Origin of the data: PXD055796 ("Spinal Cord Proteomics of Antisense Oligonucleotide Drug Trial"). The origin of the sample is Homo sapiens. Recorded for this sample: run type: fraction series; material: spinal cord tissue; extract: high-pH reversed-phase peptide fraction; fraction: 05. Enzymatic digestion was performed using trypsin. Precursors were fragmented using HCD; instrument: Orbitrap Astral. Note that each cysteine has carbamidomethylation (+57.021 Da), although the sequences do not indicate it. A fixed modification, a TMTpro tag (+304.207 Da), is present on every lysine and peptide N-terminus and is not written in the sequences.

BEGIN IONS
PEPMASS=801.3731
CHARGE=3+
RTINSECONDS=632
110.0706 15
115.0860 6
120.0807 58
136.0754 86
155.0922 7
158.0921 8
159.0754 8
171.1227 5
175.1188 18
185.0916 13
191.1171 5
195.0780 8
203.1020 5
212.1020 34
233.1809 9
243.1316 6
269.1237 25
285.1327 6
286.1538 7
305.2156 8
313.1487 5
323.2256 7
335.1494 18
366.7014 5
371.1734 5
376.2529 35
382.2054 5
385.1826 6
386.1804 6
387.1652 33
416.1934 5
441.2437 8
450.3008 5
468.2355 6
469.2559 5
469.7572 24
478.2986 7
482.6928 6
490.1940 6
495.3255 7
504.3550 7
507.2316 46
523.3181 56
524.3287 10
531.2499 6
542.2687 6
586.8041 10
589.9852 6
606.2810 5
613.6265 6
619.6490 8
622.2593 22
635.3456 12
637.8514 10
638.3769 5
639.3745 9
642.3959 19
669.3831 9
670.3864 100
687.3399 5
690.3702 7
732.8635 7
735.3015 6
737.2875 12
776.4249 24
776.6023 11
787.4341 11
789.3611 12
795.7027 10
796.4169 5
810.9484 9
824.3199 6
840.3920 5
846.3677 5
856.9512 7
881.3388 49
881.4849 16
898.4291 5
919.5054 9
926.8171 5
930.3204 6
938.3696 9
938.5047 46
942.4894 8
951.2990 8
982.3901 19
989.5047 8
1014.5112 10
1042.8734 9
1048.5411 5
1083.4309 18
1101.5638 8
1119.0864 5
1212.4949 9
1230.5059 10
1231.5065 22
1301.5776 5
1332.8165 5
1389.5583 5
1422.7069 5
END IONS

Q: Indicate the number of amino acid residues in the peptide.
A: Residue count: 19.

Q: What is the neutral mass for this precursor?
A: 2401.097 Da, where the mass equals 3 times (m/z − 1.00728).

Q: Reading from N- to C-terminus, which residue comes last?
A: R (arginine).

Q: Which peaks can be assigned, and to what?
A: b3 (670.39) | imm. Y (136.08) | imm. F (120.08) | b2 (523.32) | y8 (881.34) | y4 (507.23) | b6 (938.50) | b1 (376.25) | int. PN (212.10) | int. PNG (269.12) | y5 (622.26) | y9 (982.39) | a3 (642.40) | y1 (175.12) | y2 (335.15) | y10 (1083.43) | b5 (881.48) | int. TT-H2O (185.09) | y6 (737.29) | parent-NH3^3 (795.70) | y11 (1230.51) | y11-H2O (1212.49) | b7 (1101.56) | int. TG (159.08) | y1-NH3 (158.09) | intact tag (305.22) | a2 (495.33) | y9-H2O^2 (482.69) | y7 (824.32) | int. TT (203.10) | int. FPNG (416.19)

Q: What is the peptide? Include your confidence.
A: AFFPNGYAFTTGSDDATCR
Estimated confidence: very high, 99%

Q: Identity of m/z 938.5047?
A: m/z 938.5047 = b6; the first 6 residues (AFFPNG), charge 1+.